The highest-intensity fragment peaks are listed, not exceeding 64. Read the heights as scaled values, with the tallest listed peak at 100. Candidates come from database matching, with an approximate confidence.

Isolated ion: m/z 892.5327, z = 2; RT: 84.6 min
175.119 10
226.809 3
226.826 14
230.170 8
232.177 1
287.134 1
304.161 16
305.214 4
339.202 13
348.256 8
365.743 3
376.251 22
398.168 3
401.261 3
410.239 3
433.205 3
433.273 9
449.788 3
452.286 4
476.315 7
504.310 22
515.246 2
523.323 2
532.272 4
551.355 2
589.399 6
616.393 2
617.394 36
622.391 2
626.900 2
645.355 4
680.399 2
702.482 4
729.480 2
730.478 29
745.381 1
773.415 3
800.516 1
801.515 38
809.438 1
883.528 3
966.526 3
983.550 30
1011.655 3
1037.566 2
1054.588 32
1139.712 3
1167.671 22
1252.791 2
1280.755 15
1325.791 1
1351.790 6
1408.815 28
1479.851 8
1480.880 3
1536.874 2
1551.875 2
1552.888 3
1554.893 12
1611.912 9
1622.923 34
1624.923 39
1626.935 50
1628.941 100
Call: (tmtpro)-AGALIAPIQIVEER [high]
Precursor mass error: -1.1 ppm | Bond coverage: 12 of 13 | Order taken from the database: P7-I8
Matched peaks: 175.12 [y1]; 304.16 [y2]; 433.21 [y3]; 532.27 [y4]; 645.36 [y5]; 773.42 [y6]; 983.55 [y8]; 1054.59 [y9]; 1167.67 [y10]; 1280.76 [y11]; 1351.79 [y12]; 1408.82 [y13]; 376.25 [b1]; 433.27 [b2]; 504.31 [b3]; 617.39 [b4]; 730.48 [b5]; 801.52 [b6]; 1011.66 [b8]; 1139.71 [b9]; 1252.79 [b10]; 287.13 [y2-NH3]; 515.25 [y4-NH3]; 966.53 [y8-NH3]; 1037.57 [y9-NH3]; 348.26 [a1]; 476.32 [a3]; 589.40 [a4]; 702.48 [a5]; 883.53 [parent-H2O++]; 339.20 [internal PIQ]; 410.24 [internal APIQ]; 452.29 [internal PIQI]; 551.36 [internal PIQIV]; 680.40 [internal PIQIVE]; 305.21 [tag ion]

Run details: Protein digestion was performed with trypsin. Instrument | Orbitrap Fusion Lumos.